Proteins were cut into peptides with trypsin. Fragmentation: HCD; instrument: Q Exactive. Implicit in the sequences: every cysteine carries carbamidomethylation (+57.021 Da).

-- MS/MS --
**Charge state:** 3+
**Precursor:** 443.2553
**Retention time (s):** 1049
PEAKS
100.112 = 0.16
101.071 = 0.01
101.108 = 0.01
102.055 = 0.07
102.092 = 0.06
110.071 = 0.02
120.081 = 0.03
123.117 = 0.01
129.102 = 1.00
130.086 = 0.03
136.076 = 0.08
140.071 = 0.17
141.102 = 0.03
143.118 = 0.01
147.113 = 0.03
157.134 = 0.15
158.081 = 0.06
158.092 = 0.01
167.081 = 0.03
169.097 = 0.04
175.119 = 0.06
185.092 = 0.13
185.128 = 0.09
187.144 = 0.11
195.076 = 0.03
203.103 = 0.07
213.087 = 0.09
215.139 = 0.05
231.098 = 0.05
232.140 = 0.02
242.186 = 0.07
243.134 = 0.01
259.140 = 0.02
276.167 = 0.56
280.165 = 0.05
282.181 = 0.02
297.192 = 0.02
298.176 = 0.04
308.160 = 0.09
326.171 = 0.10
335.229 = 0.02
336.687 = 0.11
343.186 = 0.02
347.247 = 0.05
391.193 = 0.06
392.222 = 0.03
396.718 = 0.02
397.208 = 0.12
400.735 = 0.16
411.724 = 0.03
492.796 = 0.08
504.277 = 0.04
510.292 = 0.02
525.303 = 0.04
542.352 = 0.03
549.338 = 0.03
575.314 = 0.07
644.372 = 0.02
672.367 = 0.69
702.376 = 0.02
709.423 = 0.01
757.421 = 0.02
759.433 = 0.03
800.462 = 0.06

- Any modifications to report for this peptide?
  No, none to report.

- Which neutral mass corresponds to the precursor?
  By the relation M = (m/z − 1.00728) × 3, M is 1326.744 Da.

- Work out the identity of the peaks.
    175.119 y1+
  276.167 y2+
  391.193 y3+
  504.277 y4+
  575.314 y5+
  672.367 y6+
  336.687 y6++
  800.462 y7+
  400.735 y7++
  492.796 y9++
  549.338 y10++
  231.098 b2+
  158.092 y1-NH3+
  259.140 y2-NH3+
  392.222 y7-NH3++
  213.087 b2-H2O+
  326.171 b3-H2O+
  397.208 b4-H2O+
  510.292 b5-H2O+
  102.055 a1+
  203.103 a2+
  141.102 int. PA-CO
  157.134 int. IA-CO
  169.097 int. PA
  185.128 int. IA
  187.144 int. TI-CO
  215.139 int. TI
  242.186 int. IK
  282.181 int. PAL
  297.192 int. KPA
  101.108 imm(K)

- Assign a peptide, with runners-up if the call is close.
  ETIAIKPALDTR [highly likely]

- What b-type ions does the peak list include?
  b2.

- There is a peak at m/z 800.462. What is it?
  Ion: y7+. m/z: 800.462. Corresponds to the last 7 residues (KPALDTR), charge 1+.

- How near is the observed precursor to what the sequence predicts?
  The calculated m/z comes out at 443.2575, for an error of -5.0 ppm.

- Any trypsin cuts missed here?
  It has none.